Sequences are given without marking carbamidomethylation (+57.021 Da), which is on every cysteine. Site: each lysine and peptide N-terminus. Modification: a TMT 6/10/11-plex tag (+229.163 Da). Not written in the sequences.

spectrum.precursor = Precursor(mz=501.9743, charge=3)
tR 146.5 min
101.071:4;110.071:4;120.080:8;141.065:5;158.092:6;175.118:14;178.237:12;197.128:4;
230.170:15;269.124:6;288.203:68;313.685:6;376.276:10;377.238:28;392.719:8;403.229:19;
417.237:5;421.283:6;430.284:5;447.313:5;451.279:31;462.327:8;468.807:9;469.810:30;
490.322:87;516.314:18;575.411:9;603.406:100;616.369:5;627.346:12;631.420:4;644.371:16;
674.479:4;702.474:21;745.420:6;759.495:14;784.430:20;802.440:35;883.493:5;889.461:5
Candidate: FLLVGTQIDLR
Chance of being right: 99%
Other possibilities: -
Formula: C67[13C]4H119N16[15N]O18
Monoisotopic mass: 1502.9024 Da
Error: -0.9 ppm
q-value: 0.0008
Taxon: Felis catus
Precursor neutral mass: 1502.901 Da
Termini: one end was not made by the enzyme
Order not shown by the fragments: none
Annotation:
603.406,b3
490.322,b2
288.203,y2
802.440,y7
377.238,b1
702.474,b4
784.430,y7-H2O
403.229,y3
516.314,y4
644.371,y5
230.170,intact tag
175.118,y1
759.495,b5
627.346,y5-NH3
575.411,a3
462.327,a2
392.719,y7-H2O^2+
120.080,imm F
158.092,y1-NH3
745.420,y6
313.685,y5-H2O^2+
883.493,y8-H2O
674.479,a4
101.071,imm Q

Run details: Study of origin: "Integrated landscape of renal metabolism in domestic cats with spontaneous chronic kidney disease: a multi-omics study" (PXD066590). Organism of origin: Felis catus. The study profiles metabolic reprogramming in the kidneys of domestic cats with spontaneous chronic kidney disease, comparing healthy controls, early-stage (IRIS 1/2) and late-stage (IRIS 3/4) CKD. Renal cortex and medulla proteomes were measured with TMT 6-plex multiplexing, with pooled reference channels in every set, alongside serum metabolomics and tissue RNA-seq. Recorded for this sample: material: kidney medulla. Proteins were proteolysed with trypsin. Acquired on Orbitrap Fusion Lumos.